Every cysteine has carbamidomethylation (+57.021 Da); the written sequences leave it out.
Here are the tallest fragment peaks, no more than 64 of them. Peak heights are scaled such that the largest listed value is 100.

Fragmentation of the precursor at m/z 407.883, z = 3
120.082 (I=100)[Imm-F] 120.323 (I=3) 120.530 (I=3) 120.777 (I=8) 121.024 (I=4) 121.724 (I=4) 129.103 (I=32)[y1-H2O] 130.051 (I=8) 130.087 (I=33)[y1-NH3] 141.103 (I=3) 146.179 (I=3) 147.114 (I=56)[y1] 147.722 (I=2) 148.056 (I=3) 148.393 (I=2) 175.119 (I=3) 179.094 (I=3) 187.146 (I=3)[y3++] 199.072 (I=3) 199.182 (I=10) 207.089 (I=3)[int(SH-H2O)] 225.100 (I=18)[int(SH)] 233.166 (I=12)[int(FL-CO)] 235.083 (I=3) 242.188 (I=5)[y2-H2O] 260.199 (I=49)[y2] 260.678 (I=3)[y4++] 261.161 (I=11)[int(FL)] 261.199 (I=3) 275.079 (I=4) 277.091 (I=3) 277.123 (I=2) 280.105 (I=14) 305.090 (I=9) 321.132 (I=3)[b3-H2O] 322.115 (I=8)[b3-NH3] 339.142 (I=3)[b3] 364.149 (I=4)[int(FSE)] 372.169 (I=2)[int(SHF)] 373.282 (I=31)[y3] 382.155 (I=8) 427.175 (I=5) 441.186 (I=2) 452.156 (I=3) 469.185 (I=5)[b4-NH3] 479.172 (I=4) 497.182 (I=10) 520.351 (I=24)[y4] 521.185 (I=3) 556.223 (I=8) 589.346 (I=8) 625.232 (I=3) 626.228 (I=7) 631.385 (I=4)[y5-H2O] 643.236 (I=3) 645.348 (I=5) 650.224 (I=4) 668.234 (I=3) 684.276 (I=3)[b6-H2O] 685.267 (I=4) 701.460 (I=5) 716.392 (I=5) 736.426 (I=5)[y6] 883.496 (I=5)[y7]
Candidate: NSHFSEFLLK
Confidence: high, 99%
Modifications: none; Elemental formula: C57H84N14O16; Calculated mass: 1220.6190 Da; Bonds covered: 6 of 9; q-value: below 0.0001; Precursor neutral mass: 1220.627 Da; Residues whose order the peaks leave open: N1-H3, S5-E6

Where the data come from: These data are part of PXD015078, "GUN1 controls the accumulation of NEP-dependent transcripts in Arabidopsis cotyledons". Derived from Arabidopsis thaliana. Sample details: strain: Col-0; genotype: wild type; material: seedlings (cotyledons); treatment: lincomycin; time: 6 days after sowing; extract: soluble protein fraction. Digestion enzyme: trypsin. Instrument: Q Exactive.